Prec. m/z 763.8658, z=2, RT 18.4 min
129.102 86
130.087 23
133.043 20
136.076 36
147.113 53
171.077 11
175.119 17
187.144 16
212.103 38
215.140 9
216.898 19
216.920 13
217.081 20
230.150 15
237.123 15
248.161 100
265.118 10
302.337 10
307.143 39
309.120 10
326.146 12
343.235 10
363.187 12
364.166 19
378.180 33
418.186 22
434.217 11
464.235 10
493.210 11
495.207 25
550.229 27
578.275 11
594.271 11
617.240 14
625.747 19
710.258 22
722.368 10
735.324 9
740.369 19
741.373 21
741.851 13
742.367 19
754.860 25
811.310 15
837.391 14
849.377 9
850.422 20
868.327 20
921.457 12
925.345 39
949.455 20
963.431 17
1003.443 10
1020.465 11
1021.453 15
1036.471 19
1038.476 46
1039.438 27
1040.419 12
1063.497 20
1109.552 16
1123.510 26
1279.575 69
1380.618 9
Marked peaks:
147.113	y1 +K
248.161	y2 +T
363.187	y3 +D
464.235	y4 +T
578.275	y5 +N
1109.552	y10
418.186	b3 +TC[+57.0215]R
735.324	b6 +PGY
949.455	b8 +TI
1063.497	b9 +N
1279.575	b11 +TD
1380.618	b12 +T
129.102	y1-H2O
130.087	y1-NH3
230.150	y2-H2O
921.457	a8
754.860	prec-H2O²⁺
133.043	imm C(cam)
136.076	imm Y
Match: TC[+57.0215]RPGYTINTDTK
Reliability: 0.50
Runners-up: TC[+57.0215]RPGYTLNTDTK 0.50
I/L variants: identical fragment masses.
Measured neutral mass: 1525.717 Da

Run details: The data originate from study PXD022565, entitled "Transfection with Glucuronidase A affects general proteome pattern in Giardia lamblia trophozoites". Sample organism: Giardia duodenalis assemblage B. Proteolysis: trypsin. Spectra were acquired by HCD fragmentation; the instrument was Q Exactive HF.